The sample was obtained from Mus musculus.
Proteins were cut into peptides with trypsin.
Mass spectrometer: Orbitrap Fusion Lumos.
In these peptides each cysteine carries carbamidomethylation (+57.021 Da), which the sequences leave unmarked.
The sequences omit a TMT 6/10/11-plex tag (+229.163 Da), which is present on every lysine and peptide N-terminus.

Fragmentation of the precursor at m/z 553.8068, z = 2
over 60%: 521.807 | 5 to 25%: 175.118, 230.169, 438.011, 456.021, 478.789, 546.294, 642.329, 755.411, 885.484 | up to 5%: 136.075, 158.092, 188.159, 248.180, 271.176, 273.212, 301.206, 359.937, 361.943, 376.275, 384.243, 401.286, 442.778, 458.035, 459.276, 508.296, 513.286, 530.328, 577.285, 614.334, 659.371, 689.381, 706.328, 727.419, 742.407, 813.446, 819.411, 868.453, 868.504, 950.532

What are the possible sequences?
AM[Oxidation]EEILR
Probability: 98%
Runners-up: -

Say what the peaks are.
158.092 [y1-NH3], 175.118 [y1], 230.169 [intact tag], 271.176 [y2-NH3], 273.212 [a1], 301.206 [b1], 384.243 [b2-CH4SO], 401.286 [y3], 513.286 [b3-CH4SO], 521.807 [p-CH4SO^2], 530.328 [y4], 577.285 [b3], 642.329 [b4-CH4SO], 659.371 [y5], 706.328 [b4], 742.407 [y6-CH4SO], 755.411 [b5-CH4SO], 819.411 [b5]

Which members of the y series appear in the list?
y1, y3, y4 and y5.

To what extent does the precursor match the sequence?
The calculated value is m/z 553.8075, and the resulting error is -1.3 ppm.

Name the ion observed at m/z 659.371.
m/z: 659.371 | Ion: y5 | Description: the last 5 residues (EEILR), charge 1+

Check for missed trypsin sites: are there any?
No missed cleavages.